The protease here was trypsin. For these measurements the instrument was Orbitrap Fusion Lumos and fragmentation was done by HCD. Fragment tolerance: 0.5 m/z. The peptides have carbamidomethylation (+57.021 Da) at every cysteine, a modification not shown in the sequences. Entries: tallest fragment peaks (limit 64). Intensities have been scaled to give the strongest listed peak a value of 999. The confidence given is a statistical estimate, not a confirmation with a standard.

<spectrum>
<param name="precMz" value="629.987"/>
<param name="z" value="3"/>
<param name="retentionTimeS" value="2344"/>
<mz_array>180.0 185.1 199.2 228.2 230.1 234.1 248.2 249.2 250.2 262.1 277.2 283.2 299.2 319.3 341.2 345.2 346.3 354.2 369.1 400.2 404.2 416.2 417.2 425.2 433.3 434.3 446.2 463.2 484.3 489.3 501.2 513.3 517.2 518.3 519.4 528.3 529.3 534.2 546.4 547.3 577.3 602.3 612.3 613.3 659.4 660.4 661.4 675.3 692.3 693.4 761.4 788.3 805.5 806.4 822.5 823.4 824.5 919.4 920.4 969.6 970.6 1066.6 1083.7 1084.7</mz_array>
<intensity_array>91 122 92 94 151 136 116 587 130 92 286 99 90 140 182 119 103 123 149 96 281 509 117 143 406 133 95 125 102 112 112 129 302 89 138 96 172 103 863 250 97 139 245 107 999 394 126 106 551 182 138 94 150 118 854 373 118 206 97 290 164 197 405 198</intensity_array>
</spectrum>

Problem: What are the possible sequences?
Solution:
1. YIADNDINFYIINATK (99%)

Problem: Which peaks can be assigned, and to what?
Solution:
mz,ion
659.4,y6
546.4,y5
822.5,y7
249.2,a2
692.3,b6
416.2,y4-NH3
433.3,y4
1083.7,y9
660.4,y6 iso1
823.4,y7 iso1
969.6,y8
277.2,b2
547.3,y5 iso1
919.4,b8
1084.7,y9 iso1
1066.6,b9
693.4,b6 iso1
970.6,y8 iso1
805.5,b7 or y7-NH3
319.3,y3
434.3,y4 iso1
463.2,b4
417.2,y4-NH3 iso1
248.2,y2
675.3,b6-NH3
577.3,b5
920.4,b8 iso1
528.3,y5-H2O

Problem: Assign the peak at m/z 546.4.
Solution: m/z: 546.4 | Ion: y5 | Description: the last 5 residues (INATK), charge 1+

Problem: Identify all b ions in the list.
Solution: b2, b4, b5, b6, b8 and b9.

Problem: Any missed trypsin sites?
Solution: No, none.